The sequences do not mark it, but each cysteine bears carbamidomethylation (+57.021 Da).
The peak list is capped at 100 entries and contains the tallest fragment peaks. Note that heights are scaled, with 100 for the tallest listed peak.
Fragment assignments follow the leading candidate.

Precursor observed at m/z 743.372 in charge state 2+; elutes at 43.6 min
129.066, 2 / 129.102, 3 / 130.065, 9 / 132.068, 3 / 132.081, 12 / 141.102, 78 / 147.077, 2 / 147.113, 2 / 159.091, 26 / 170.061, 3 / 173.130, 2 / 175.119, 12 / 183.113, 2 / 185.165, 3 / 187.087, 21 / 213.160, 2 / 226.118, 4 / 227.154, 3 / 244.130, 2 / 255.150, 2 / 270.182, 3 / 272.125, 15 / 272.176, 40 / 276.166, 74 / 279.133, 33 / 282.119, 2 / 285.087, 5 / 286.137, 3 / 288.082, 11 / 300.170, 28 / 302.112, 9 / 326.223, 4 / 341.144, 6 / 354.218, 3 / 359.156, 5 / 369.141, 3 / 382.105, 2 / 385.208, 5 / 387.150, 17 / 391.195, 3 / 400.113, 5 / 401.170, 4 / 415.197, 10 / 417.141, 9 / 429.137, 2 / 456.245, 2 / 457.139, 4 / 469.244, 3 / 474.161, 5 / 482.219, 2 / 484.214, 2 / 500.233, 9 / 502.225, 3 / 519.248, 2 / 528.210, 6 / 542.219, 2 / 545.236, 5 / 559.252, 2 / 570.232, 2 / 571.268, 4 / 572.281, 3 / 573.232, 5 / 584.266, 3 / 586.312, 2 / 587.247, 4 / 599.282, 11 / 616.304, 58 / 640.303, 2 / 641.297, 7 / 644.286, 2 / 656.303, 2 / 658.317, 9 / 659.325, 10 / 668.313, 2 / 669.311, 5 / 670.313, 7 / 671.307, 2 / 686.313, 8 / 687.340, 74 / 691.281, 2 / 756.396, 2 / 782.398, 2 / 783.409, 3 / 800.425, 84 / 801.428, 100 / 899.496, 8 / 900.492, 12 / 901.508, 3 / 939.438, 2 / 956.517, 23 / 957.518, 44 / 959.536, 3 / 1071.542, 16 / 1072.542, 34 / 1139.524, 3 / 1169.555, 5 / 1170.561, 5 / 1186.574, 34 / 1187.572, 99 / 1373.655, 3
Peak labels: {"y1 +R": 175.119, "y2 +T": 276.166, "y3 +D": 391.195, "y4 +Q": 519.248, "y5 +P": 616.304, "y6 +A": 687.340, "y7 +I": 800.425, "y8 +V": 899.496, "y9 +G": 956.517, "y10 +D": 1071.542, "y11 +D": 1186.574, "b2 +LW": 300.170, "b3 +D": 415.197, "b5 +DG": 587.247, "b6 +V": 686.313, "y4-NH3": 502.225, "y5-NH3": 599.282, "y6-NH3": 670.313, "a2": 272.176, "a5": 559.252, "a6": 658.317, "internal VI-CO": 185.165, "internal VI": 213.160, "internal PQ": 226.118, "internal GVI": 270.182, "internal DGV": 272.125, "internal DDG": 288.082, "internal WD": 302.112, "internal PQD": 341.144, "internal DGVI": 385.208, "internal DDGV": 387.150, "internal WDD": 417.141, "internal WDDG": 474.161, "imm W": 159.091}
Peptide: LWDDGVIAPQDTR
Probability correct: 0.99
Not ruled out: n/a
Modified residues: none | Cleavages seen: 11 of 12 | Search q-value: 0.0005 | Species: Legionella pneumophila | Measured neutral mass: 1484.729 Da | Order not shown by the fragments: L1-W2

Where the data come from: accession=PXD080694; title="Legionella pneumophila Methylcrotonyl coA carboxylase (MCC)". The study covers Legionella pneumophila subsp. pneumophila and Legionella pneumophila subsp. pneumophila str. Philadelphia 1. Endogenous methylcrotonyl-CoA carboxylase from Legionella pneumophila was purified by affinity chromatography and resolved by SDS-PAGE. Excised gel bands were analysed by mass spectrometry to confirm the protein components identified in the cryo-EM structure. Sample conditions: strain: Philadelphia 1 (ATCC 33152); extract: StrepXT affinity purification, SDS-PAGE gel band. Cleaved with trypsin. Measured on Orbitrap Exploris 240.